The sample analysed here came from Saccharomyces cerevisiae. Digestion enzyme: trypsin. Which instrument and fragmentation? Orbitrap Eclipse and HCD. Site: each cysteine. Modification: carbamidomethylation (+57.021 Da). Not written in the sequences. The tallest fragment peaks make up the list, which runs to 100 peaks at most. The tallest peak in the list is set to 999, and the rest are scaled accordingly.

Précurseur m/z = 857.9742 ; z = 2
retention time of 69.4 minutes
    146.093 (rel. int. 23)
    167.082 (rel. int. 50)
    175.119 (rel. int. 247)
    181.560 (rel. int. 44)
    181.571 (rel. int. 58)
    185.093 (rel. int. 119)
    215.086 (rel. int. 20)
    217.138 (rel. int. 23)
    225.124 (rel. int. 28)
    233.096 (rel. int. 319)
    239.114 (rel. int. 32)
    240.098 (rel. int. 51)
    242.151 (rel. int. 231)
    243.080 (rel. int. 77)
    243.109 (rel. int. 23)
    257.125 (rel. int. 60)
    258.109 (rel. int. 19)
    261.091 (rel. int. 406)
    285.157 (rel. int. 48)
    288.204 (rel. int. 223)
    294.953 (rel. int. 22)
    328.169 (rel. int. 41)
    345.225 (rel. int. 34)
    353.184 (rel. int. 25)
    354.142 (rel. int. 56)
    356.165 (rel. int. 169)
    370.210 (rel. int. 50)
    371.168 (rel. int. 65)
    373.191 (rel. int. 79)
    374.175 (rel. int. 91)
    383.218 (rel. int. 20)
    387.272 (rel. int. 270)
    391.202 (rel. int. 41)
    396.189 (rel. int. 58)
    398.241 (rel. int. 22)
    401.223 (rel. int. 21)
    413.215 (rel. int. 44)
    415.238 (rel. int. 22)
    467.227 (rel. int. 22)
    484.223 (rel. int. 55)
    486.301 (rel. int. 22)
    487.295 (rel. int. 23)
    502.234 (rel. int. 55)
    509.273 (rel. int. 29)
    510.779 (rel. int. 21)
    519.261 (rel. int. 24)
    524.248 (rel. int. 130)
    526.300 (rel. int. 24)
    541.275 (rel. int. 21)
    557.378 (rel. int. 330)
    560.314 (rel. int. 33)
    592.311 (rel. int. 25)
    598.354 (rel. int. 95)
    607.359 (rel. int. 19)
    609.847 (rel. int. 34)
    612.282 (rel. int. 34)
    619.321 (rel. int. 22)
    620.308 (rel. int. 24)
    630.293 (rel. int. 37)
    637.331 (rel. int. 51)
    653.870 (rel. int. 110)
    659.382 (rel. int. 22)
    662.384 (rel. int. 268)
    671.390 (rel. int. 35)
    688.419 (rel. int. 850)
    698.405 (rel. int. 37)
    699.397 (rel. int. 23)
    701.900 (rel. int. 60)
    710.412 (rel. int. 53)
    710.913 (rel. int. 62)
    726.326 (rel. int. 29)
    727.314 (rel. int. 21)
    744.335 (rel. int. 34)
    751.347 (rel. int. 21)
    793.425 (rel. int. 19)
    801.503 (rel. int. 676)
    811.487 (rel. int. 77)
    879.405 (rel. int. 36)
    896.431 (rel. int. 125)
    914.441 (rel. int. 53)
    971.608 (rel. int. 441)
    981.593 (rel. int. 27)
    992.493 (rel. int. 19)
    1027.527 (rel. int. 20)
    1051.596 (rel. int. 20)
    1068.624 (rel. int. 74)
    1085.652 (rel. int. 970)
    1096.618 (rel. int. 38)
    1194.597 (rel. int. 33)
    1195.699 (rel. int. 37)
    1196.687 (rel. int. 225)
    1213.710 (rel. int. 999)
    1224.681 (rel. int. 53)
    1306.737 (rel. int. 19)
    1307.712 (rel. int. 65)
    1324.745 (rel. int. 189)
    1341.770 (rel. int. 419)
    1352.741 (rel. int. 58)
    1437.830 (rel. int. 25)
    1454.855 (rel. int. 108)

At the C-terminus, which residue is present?
Residue: arginine (R).

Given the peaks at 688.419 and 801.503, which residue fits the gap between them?
The step is 113.084; leucine or isoleucine (L/I) has residue mass 113.084 and matches it.

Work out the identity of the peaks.
175.12 (y1) | 288.20 (y2) | 387.27 (y3) | 557.38 (y4) | 688.42 (y5) | 801.50 (y6) | 971.61 (y7) | 1085.65 (y8) | 1213.71 (y9) | 607.36 (y9++) | 1341.77 (y10) | 671.39 (y10++) | 1454.86 (y11) | 261.09 (b2) | 374.18 (b3) | 502.23 (b4) | 630.29 (b5) | 744.34 (b6) | 914.44 (b7) | 1027.53 (b8) | 1068.62 (y8-NH3) | 1196.69 (y9-NH3) | 1324.75 (y10-NH3) | 1437.83 (y11-NH3) | 243.08 (b2-H2O) | 356.17 (b3-H2O) | 484.22 (b4-H2O) | 612.28 (b5-H2O) | 726.33 (b6-H2O) | 727.31 (b6-NH3) | 896.43 (b7-H2O) | 233.10 (a2) | 242.15 (internal LQ) | 243.11 (internal QN) | 257.13 (internal QQ) | 285.16 (internal NK(+42.01)) | 370.21 (internal LQQ) | 371.17 (internal QQN) | 373.19 (internal MLQ) | 398.24 (internal NK(+42.01)I) | 401.22 (internal MK(+42.01)V) | 413.22 (internal QNK(+42.01)) | 415.24 (internal K(+42.01)IM) | 526.30 (internal QNK(+42.01)I) | 541.28 (internal QQNK(+42.01))

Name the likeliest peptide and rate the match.
EMLQQNK(+42.01)IMK(+42.01)VIR (confidence 90%)

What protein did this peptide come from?
ATP-dependent molecular chaperone HSC82 (HSC82, P15108), residues 377 to 389; the same sequence is also encoded elsewhere (other genes: 1).